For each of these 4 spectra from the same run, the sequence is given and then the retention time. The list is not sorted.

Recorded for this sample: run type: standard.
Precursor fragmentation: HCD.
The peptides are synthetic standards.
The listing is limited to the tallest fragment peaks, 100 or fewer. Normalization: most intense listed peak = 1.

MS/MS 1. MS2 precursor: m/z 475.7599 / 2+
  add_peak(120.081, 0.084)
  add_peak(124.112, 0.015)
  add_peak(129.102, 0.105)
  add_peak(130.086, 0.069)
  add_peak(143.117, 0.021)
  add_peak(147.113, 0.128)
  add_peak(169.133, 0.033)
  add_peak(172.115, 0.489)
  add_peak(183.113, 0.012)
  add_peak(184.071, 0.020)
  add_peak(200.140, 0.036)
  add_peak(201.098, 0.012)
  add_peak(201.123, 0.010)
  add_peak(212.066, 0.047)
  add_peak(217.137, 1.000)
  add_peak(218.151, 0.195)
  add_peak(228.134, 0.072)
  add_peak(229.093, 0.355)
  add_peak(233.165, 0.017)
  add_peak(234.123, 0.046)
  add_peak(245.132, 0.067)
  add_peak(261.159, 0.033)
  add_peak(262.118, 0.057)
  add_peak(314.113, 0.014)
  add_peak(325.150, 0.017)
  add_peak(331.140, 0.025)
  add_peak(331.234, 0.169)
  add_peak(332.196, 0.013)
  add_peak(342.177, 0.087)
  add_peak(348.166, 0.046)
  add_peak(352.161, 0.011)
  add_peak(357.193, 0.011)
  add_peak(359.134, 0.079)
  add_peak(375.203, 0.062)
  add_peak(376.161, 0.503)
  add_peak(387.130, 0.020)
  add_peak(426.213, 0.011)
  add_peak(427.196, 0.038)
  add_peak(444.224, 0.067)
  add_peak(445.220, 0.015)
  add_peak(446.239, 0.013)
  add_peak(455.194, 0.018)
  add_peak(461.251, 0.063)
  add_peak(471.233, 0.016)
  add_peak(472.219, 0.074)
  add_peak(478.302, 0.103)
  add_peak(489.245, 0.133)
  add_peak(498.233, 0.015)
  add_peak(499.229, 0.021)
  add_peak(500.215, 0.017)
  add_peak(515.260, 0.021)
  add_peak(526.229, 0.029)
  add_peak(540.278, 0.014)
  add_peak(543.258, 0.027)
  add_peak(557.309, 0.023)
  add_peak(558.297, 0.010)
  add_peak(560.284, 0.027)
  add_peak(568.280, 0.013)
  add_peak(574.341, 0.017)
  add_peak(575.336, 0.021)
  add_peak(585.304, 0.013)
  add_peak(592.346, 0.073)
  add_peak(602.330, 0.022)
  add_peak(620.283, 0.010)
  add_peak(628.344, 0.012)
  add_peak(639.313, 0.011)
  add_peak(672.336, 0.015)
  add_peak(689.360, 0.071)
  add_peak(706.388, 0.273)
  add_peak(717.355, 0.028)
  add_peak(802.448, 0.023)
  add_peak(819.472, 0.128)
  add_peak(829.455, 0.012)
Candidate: MLNNFLAK - confident
Assigned peaks: 120.081 imm(F); 129.102 y1-18; 130.086 y1-17; 147.113 y1; 200.140 y2-18; 201.098 int. NN-28; 201.123 y2-17; 217.137 a2; 218.151 y2; 228.134 int. LN; 229.093 int. NN; 233.165 int. FL-28; 234.123 int. NF-28; 245.132 b2; 261.159 int. FL; 262.118 int. NF; 331.234 y3; 332.196 int. FLA; 342.177 int. LNN; 375.203 int. NFL; 376.161 int. NNF; 446.239 int. NFLA; 478.302 y4; 489.245 int. LNNF; 592.346 y5; 620.283 b5; 689.360 y6-17; 706.388 y6; 802.448 y7-17; 819.472 y7
Recorded at 37.2 min

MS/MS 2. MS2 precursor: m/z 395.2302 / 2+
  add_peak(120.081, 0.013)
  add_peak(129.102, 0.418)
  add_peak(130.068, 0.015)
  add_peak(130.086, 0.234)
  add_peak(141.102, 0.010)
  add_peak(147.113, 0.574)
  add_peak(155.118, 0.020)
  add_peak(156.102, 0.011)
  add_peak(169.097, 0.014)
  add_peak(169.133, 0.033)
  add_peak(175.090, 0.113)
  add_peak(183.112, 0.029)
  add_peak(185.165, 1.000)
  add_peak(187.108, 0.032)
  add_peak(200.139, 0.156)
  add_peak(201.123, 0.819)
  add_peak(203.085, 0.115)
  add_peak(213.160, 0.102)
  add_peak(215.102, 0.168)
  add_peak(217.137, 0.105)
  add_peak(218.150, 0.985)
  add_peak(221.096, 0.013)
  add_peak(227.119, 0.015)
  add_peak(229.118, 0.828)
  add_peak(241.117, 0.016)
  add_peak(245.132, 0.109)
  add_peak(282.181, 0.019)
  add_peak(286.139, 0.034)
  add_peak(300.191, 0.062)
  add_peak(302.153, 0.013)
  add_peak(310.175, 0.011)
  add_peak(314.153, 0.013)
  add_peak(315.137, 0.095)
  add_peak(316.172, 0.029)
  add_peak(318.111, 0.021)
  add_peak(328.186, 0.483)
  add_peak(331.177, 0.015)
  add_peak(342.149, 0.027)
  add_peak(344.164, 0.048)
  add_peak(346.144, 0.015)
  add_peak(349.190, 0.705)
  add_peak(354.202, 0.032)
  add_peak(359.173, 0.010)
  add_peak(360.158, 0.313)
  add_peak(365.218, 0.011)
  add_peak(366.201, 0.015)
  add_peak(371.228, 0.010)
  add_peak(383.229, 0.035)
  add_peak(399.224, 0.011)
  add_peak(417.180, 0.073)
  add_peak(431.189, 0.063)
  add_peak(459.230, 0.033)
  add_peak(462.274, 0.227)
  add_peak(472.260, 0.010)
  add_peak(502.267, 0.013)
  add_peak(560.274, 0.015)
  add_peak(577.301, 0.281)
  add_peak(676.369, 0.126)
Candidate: IVDIMAK - confident
Assigned peaks: 129.102 y1-18; 130.086 y1-17; 147.113 y1; 175.090 int. MA-28; 185.165 a2; 187.108 int. VD-28; 200.139 y2-18; 201.123 y2-17; 203.085 int. MA; 213.160 b2; 215.102 int. VD; 217.137 int. IM-28; 218.150 y2; 229.118 int. DI; 245.132 int. IM; 300.191 a3; 310.175 b3-18; 328.186 b3; 331.177 y3-18; 349.190 y3; 360.158 int. DIM; 459.230 int. VDIM; 462.274 y4; 560.274 y5-17; 577.301 y5; 676.369 y6
Recorded at 31.3 min

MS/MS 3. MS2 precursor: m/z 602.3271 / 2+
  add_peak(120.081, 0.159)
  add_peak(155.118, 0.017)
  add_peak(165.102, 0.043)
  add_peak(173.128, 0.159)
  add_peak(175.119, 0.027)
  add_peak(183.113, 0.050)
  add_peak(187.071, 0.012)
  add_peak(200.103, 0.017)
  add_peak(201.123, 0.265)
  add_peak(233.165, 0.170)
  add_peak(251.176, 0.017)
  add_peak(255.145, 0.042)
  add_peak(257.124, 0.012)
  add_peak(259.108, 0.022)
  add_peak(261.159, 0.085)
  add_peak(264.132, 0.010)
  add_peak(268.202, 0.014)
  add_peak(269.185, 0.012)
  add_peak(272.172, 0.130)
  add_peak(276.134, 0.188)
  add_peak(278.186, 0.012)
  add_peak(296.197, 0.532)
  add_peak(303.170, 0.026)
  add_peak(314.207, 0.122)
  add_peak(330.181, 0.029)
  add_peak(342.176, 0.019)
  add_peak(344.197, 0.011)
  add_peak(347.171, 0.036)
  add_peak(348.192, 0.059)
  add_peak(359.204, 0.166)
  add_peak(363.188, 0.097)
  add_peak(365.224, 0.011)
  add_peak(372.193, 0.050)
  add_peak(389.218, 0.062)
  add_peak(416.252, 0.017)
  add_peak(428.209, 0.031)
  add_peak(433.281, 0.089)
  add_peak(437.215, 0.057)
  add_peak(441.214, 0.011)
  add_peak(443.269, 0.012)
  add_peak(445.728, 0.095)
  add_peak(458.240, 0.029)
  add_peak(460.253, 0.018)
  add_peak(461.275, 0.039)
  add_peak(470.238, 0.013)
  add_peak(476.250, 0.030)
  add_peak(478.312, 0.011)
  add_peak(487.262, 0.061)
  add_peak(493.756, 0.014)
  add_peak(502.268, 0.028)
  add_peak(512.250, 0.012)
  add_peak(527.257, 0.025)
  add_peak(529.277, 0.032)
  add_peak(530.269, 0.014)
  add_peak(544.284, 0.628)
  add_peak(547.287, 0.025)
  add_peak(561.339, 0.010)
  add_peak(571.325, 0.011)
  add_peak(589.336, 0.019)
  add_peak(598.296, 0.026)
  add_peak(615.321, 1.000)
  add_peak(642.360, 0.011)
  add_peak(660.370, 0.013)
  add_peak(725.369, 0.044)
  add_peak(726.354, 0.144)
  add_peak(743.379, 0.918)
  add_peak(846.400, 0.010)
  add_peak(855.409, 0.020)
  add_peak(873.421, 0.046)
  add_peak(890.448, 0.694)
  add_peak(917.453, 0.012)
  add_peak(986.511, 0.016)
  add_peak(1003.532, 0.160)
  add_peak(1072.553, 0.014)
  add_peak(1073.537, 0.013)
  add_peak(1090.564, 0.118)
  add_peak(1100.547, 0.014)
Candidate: LSLFQAGQSPR - confident
Assigned peaks: 120.081 imm(F); 173.128 a2; 175.119 y1; 183.113 b2-18; 200.103 int. QA; 201.123 b2; 233.165 int. LF-28; 255.145 y2-17; 257.124 int. QAG; 261.159 int. LF; 264.132 y5-17^2+; 272.172 y2; 276.134 int. FQ; 296.197 b3-18; 314.207 b3; 330.181 int. SLF-18; 342.176 y3-17; 347.171 int. FQA; 348.192 int. SLF; 359.204 y3; 363.188 y7-18^2+; 372.193 y7^2+; 389.218 int. LFQ; 433.281 a4; 437.215 y8-17^2+; 443.269 b4-18; 445.728 y8^2+; 460.253 int. LFQA; 461.275 b4; 470.238 y4-17; 476.250 int. SLFQ; 487.262 y4; 493.756 y9-17^2+; 502.268 y9^2+; 527.257 y5-17; 544.284 y5; 561.339 a5; 571.325 b5-18; 589.336 b5; 598.296 y6-17; 615.321 y6; 642.360 b6-18; 660.370 b6; 725.369 y7-18; 726.354 y7-17; 743.379 y7; 873.421 y8-17; 890.448 y8; 986.511 y9-17; 1003.532 y9; 1072.553 y10-18; 1073.537 y10-17; 1090.564 y10
Recorded at 37.1 min

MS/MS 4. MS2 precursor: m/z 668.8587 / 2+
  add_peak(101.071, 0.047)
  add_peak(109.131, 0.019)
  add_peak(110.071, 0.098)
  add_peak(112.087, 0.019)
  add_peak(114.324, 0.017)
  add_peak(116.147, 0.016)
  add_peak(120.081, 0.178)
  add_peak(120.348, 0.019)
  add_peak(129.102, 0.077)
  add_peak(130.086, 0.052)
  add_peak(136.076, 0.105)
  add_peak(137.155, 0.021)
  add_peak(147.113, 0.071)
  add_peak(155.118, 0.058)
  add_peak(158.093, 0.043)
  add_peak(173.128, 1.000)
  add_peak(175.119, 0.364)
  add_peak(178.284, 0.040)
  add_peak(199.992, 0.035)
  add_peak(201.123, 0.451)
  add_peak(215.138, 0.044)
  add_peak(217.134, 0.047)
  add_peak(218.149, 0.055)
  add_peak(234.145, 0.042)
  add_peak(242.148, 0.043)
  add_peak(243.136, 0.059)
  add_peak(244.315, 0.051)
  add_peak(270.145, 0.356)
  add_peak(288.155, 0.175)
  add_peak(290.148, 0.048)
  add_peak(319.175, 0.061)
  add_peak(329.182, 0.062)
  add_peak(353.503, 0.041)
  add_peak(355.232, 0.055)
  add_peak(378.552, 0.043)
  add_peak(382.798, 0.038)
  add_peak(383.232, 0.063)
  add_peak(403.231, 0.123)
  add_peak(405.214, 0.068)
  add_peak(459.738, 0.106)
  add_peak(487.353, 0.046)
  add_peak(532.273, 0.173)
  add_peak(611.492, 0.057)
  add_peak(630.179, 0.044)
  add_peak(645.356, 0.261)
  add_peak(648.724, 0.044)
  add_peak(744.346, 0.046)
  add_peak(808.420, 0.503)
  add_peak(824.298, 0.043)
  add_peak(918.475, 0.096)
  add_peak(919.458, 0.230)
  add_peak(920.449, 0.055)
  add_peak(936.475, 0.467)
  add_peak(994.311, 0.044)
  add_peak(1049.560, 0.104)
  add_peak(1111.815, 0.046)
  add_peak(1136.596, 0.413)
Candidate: SLSIQYLELDR - confident
Assigned peaks: 101.071 imm(Q); 112.087 imm(R-17); 136.076 imm(Y); 158.093 y1-17; 173.128 a2; 175.119 y1; 201.123 b2; 215.138 int. LE-28; 242.148 int. IQ; 243.136 int. LE; 270.145 b3-18; 288.155 b3; 290.148 y2; 329.182 int. SIQ; 383.232 b4-18; 403.231 y3; 405.214 int. IQY; 459.738 y7-18^2+; 532.273 y4; 645.356 y5; 808.420 y6; 918.475 y7-18; 919.458 y7-17; 936.475 y7; 1049.560 y8; 1136.596 y9
Recorded at 44.7 min